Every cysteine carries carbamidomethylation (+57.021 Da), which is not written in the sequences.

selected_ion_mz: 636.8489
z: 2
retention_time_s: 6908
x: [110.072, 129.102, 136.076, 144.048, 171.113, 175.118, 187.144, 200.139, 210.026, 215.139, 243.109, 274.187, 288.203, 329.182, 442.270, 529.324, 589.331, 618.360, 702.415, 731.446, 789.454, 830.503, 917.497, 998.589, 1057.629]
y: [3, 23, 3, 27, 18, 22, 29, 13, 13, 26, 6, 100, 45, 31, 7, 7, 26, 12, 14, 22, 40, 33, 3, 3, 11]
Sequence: LGANQSISVDLR
Probability: 0.99
Modifications: none
Molecular formula: C53H93N17O19
Calculated mass: 1271.6834 Da
Precursor mass error: -0.1 ppm
Bonds covered: 7 of 11
Protein's organism: Pseudomonas putida
Residues the ladder does not order: L1-G2, A3-N4, S8-D10
Identified fragments: 171.11: b2, 175.12: y1, 243.11: int GAN, 288.20: y2, 329.18: int QSI, 589.33: y5, 702.42: y6, 789.45: y7, 917.50: y8

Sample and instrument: The biological source of the sample is Pseudomonas putida KT2440. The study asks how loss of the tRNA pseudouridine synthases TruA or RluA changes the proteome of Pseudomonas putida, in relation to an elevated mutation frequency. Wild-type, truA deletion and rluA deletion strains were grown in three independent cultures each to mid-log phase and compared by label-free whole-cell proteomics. Digestion enzyme: trypsin. Spectra were acquired on LTQ Orbitrap XL.